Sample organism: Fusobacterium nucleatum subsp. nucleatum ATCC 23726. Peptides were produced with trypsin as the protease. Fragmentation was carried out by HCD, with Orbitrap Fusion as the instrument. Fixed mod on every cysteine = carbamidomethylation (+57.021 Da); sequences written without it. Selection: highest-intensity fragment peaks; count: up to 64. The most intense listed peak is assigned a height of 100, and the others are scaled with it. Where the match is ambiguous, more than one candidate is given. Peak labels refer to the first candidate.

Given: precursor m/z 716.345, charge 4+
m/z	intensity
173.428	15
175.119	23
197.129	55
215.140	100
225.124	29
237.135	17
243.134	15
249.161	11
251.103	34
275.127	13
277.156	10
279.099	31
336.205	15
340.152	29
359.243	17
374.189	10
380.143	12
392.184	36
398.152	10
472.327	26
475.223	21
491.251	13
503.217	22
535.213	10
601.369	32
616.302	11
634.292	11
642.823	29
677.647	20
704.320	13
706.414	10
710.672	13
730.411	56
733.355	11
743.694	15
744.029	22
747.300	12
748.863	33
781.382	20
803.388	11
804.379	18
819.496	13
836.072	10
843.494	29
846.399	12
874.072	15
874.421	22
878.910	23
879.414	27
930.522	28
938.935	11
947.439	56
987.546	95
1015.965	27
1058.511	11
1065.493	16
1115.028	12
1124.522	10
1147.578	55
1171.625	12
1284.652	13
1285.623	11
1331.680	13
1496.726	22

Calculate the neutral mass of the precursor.
2861.351 Da, the result of (m/z minus 1.00728) times 4.

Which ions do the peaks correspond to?
- y1, 175.119
- y3, 359.243
- y4, 472.327
- y5, 601.369
- y6, 730.411
- y7, 843.494
- y8, 930.522
- y9, 987.546
- y10, 1147.578
- y11, 1284.652
- y11^2, 642.823
- y13, 1496.726
- y13^2, 748.863
- y15^2, 878.910
- y16^2, 947.439
- y17^2, 1015.965
- y17^3, 677.647
- y18^2, 1065.493
- y18^3, 710.672
- y19^2, 1115.028
- y19^3, 743.694
- y20^3, 781.382
- y22^3, 874.072
- b2, 243.134
- y14-18^2, 804.379
- y16-17^2, 938.935
- b2-18, 225.124
- b3-18, 340.152
- b4-18, 503.217
- b5-18, 616.302
- a2, 215.140
- internal VH, 237.135
- internal YL-28, 249.161
- internal DY-28, 251.103
- internal HH, 275.127
- internal YL, 277.156
- internal DY, 279.099
- internal VVH, 336.205
- internal HME-18, 380.143
- internal LDY, 392.184
- internal HME, 398.152
- internal DYLV, 491.251
- internal HHME, 535.213
- y19^3 13C, 744.029
- y15^2 13C, 879.414

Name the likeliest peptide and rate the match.
ELDYLVVHHMEPDHCGSIEELALR (0.99)

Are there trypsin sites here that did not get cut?
Count: 0.